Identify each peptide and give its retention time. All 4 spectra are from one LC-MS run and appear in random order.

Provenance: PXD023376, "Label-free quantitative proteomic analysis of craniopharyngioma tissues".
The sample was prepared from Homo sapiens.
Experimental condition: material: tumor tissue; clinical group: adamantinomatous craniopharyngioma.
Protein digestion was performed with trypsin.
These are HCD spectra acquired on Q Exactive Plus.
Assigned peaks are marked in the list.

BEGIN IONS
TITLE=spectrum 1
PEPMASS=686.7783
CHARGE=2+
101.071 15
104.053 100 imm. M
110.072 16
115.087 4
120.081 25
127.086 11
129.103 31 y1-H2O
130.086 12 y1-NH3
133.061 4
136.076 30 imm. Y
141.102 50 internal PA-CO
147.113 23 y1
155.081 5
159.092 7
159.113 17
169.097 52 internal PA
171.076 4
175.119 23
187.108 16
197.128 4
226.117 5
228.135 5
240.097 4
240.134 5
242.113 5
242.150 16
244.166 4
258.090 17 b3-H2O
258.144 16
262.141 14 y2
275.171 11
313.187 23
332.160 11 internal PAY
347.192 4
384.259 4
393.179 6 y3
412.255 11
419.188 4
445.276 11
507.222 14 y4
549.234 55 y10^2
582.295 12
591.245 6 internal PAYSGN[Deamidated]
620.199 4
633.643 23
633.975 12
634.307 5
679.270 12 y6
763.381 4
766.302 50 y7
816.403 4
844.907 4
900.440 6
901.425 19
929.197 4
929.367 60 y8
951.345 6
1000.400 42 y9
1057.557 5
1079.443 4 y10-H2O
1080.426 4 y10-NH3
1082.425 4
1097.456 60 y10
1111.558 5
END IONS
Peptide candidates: {"GSMPAYSGN[Deamidated]NMDK": "95%"}
tR = 32.6 min

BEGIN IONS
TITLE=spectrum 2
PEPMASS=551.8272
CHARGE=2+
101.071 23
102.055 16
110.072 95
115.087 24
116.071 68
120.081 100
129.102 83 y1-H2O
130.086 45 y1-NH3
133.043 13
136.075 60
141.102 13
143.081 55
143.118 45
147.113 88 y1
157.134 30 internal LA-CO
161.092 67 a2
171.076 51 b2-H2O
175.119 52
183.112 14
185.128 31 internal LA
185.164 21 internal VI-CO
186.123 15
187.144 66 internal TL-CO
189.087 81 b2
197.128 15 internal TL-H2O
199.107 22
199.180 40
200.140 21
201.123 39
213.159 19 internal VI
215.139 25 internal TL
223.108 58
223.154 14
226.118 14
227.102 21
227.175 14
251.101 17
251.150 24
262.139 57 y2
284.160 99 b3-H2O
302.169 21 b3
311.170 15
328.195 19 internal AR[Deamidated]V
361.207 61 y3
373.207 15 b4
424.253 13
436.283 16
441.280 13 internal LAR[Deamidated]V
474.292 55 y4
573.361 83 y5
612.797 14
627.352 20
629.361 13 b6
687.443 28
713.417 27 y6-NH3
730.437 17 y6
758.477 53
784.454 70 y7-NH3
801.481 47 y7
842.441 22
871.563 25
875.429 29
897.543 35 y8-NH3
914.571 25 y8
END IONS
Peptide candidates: {"STLAR[Deamidated]VIVDK": "90%"}
tR = 57.0 min

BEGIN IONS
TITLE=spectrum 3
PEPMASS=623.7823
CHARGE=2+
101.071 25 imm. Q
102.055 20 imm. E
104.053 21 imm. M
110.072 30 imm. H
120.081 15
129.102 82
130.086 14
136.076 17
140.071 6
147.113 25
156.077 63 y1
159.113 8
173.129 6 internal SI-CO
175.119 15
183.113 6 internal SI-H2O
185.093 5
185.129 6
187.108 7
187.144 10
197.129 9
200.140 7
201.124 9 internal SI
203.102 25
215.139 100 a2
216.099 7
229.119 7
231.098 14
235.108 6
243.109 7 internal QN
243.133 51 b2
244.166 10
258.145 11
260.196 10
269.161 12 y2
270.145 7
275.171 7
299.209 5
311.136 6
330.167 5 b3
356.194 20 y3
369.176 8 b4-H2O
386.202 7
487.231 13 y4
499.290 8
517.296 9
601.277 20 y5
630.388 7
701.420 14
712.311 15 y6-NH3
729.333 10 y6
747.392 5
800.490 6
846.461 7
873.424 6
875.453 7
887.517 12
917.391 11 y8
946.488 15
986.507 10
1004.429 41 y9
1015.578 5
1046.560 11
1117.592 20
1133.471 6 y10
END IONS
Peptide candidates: {"LESGMQNMSIH": "99%"}
tR = 46.7 min

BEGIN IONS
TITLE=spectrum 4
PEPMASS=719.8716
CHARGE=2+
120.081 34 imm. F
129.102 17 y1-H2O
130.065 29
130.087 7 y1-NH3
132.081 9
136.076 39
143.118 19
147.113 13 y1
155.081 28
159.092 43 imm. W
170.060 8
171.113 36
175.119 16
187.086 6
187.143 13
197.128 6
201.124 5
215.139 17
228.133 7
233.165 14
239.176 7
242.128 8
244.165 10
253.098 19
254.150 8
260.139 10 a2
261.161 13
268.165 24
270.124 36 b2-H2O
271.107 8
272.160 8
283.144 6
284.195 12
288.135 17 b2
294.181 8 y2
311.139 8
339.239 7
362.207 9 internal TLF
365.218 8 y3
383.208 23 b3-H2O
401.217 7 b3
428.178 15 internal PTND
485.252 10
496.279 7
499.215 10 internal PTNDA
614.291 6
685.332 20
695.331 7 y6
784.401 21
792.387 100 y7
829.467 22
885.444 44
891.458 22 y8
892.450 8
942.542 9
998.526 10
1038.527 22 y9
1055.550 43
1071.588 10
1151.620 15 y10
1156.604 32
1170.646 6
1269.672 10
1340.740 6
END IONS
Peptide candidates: {"WTLFVPTNDAFK": "99%"}
tR = 161.2 min